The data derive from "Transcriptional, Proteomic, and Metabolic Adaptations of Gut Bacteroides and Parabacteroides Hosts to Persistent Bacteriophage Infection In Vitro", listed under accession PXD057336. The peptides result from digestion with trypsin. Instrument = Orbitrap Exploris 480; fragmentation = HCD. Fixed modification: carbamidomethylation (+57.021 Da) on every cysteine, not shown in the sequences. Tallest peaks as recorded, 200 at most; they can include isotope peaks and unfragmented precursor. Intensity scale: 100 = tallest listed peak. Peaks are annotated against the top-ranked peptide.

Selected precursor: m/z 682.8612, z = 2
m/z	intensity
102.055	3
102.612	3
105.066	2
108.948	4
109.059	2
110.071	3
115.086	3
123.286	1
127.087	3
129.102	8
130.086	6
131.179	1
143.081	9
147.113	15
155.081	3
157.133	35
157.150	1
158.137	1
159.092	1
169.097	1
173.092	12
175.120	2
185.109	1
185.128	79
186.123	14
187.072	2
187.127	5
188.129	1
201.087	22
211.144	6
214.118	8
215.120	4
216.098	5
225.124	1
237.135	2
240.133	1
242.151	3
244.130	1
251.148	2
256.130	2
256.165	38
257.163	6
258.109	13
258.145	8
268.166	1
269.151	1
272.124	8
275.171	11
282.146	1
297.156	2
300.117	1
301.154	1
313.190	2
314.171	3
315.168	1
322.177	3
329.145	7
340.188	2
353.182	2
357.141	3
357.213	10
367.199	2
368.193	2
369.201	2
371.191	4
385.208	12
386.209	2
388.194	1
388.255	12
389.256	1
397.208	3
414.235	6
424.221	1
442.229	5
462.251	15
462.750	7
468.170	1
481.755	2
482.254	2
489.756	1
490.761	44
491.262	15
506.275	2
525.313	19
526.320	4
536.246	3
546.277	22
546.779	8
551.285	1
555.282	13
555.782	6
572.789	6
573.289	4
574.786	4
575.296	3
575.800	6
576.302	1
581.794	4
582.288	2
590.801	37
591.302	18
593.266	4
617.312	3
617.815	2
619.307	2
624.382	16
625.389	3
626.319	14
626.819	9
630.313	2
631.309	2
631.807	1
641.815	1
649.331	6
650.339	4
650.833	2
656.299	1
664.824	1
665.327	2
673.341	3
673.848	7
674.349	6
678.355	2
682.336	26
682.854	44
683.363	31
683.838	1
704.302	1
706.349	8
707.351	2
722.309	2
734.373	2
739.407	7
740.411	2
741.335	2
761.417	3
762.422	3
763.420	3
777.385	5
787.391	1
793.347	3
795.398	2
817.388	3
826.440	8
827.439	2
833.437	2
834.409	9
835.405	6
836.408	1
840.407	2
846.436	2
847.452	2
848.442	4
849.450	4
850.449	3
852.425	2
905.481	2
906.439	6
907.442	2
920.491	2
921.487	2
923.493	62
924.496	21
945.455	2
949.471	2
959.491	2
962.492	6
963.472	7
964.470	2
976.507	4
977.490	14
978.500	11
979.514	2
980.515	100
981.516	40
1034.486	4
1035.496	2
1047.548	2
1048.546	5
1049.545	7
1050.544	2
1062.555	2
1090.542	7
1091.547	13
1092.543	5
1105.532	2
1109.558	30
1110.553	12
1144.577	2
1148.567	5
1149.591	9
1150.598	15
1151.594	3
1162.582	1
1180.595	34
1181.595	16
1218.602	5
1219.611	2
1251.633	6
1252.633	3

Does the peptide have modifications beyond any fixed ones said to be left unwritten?
The answer is no.

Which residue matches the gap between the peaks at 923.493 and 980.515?
Spacing 57.022 -> glycine (G), residue mass 57.021.

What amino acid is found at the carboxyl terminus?
K, that is, lysine.

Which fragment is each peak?
147.113 is y1 +K, 275.171 is y2 +Q, 388.255 is y3 +L, 525.313 is y4 +H, 624.382 is y5 +V, 739.407 is y6 +D, 826.440 is y7 +S, 923.493 is y8 +P, 462.251 is y8++, 980.515 is y9 +G, 490.761 is y9++, 1109.558 is y10 +E, 555.282 is y10++, 1180.595 is y11 +A, 590.801 is y11++, 1251.633 is y12 +A, 185.128 is b2 +LA, 256.165 is b3 +A, 385.208 is b4 +E, 442.229 is b5 +G, 626.319 is b7 +PS, 741.335 is b8 +D, 840.407 is b9 +V, 1090.542 is b11 +HL, 1218.602 is b12 +Q, 129.102 is y1-H2O, 130.086 is y1-NH3, 258.145 is y2-NH3, 905.481 is y8-H2O, 481.755 is y9-H2O++, 1091.547 is y10-H2O, 546.277 is y10-H2O++, 1162.582 is y11-H2O, 581.794 is y11-H2O++, 582.288 is y11-NH3++, 617.312 is y12-H2O++, 367.199 is b4-H2O, 424.221 is b5-H2O, 157.133 is a2, 357.213 is a4, 414.235 is a5, 1062.555 is a11, 115.086 is int AA-CO, 127.087 is int GP-CO, 143.081 is int AA, 155.081 is int GP, 173.092 is int AE-CO, 187.072 is int EG, 201.087 is int AE, 237.135 is int VH, 242.151 is int LQ, 251.148 is int HL, 258.109 is int AEG, 272.124 is int AAE, 300.117 is int PSD, 329.145 is int AAEG, 357.141 is int GPSD, 536.246 is int PSDVH, 649.331 is int PSDVHL, 102.055 is Imm-E, 110.071 is Imm-H, 158.137 is a2 M+1, 386.209 is b4 M+1, 389.256 is y3 M+1, 462.750 is y8++ M+1, 482.254 is y9-H2O++ M+1, 491.262 is y9++ M+1, 526.320 is y4 M+1, 546.779 is y10-H2O++ M+1, 555.782 is y10++ M+1, 591.302 is y11++ M+1, 617.815 is y12-H2O++ M+1, 625.389 is y5 M+1, 650.339 is int PSDVHL M+1, 740.411 is y6 M+1, 827.439 is y7 M+1, 924.496 is y8 M+1, 981.516 is y9 M+1, 1092.543 is y10-H2O M+1, 1110.553 is y10 M+1, 1181.595 is y11 M+1, 1219.611 is b12 M+1, 1252.633 is y12 M+1

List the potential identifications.
LAAEGPSDVHLQK
Match confidence: 0.99
Other possibilities: none close

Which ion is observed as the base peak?
The peak at m/z 980.515 belongs to y9, i.e. the last 9 residues (GPSDVHLQK), charge 1+.

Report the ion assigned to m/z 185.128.
You are looking at b2 at m/z 185.128, which corresponds to the first 2 residues (LA), charge 1+.

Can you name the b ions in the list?
b2, b3, b4, b5, b7, b8, b9, b11 and b12.

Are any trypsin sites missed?
None present.